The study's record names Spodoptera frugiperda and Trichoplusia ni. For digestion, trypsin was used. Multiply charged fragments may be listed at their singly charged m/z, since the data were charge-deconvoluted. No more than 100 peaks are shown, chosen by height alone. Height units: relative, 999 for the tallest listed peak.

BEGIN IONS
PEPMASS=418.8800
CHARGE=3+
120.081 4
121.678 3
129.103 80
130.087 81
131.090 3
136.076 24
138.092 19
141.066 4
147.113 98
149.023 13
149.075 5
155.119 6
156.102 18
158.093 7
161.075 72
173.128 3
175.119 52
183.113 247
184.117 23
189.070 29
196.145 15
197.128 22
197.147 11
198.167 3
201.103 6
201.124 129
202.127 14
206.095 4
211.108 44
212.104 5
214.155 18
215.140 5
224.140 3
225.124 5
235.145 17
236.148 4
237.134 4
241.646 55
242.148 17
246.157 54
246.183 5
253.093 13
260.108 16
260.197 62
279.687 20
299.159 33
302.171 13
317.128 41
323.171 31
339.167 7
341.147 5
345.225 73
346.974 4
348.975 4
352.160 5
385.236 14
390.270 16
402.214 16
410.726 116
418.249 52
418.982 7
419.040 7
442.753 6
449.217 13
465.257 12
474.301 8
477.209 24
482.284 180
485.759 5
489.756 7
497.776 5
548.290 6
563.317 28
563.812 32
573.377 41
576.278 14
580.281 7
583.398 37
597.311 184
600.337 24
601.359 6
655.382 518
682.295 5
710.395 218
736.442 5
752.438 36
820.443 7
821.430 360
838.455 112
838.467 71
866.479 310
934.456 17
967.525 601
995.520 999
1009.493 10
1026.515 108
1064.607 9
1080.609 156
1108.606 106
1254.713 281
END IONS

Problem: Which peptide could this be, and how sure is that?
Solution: EVGMQLDHVAR
Chance of being right: 99%

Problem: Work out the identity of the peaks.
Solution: y1 (175.12), y2 (246.16), y3 (345.23), y4 (482.28), y4++ (241.65), y5 (597.31), y5++ (299.16), y6 (710.40), y7 (838.46), y9 (1026.52), y1-NH3 (158.09), y4-NH3 (465.26), y5-NH3 (580.28), y7-H2O (820.44), y7-NH3 (821.43), y7-H2O++ (410.73), b2-H2O (211.11), a2 (201.12), int GMQ (317.13), int DHV (352.16), a2 isotope (202.13), y4++ isotope (242.15)

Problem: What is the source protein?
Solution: Atlastin-like (LOC113504945, A0A7E5WSI4, Trichoplusia ni), residues 487 to 497.

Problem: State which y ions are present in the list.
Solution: y1, y2, y3, y4, y5, y6, y7 and y9.